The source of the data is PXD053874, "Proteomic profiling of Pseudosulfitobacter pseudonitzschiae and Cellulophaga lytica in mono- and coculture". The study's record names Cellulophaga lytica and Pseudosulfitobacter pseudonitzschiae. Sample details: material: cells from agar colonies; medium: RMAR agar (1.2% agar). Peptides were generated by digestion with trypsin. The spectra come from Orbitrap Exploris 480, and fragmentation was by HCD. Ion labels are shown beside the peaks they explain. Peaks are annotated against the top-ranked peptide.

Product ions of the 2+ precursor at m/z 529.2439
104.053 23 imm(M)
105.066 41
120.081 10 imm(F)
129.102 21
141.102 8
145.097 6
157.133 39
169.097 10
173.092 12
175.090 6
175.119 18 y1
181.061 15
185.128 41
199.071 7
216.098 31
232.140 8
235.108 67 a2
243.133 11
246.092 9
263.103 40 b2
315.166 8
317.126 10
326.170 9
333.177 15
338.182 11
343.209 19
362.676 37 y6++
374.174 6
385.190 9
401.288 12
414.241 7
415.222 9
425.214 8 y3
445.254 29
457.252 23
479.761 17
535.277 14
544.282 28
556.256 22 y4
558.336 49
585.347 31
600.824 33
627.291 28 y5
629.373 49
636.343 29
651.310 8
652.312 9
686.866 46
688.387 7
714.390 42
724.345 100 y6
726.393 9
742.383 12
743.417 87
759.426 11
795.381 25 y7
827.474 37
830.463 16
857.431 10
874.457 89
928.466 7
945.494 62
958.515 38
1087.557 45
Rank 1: DFAPAMYSR, 99%
Mods: none | Formula: C47H68N12O14S | Monoisotopic mass: 1056.4699 Da | Intensity explained: 24% | Backbone bonds with an ion: 6 of 8 | Observed mass: 1056.473 Da | Peptide ends: one end was not made by the enzyme | Stretches of unproven order: D1-F2, Y7-S8